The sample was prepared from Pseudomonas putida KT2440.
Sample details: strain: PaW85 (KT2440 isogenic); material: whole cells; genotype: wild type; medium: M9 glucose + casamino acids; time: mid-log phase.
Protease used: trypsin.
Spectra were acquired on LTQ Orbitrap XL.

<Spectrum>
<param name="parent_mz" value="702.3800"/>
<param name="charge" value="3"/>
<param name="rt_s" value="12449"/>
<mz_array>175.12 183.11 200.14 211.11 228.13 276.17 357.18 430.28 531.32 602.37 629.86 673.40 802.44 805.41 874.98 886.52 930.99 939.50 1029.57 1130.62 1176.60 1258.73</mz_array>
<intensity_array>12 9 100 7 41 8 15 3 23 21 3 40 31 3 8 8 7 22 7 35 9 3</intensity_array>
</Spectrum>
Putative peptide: NLEETIFKTNLEAATAIAR
Confidence: 99%
Alternative assignments: none
Calculated mass: 2104.1164 Da
Explained intensity: 93%
Backbone bonds with an ion: 11 of 18
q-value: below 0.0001
Protein: Endoribonuclease G (RNAse G) (rng, Q88PB3)
Position in protein: 311-329
Marked peaks: y1 at 175.12 | y4 at 430.28 | y5 at 531.32 | y6 at 602.37 | y7 at 673.40 | y8 at 802.44 | y10 at 1029.57 | y11 at 1130.62 | y12 at 1258.73 | y12²⁺ at 629.86 | y16²⁺ at 874.98 | y17²⁺ at 939.50 | b2 at 228.13 | b3 at 357.18 | y17-NH3²⁺ at 930.99 | b2-NH3 at 211.11 | a2 at 200.14 | int. FK at 276.17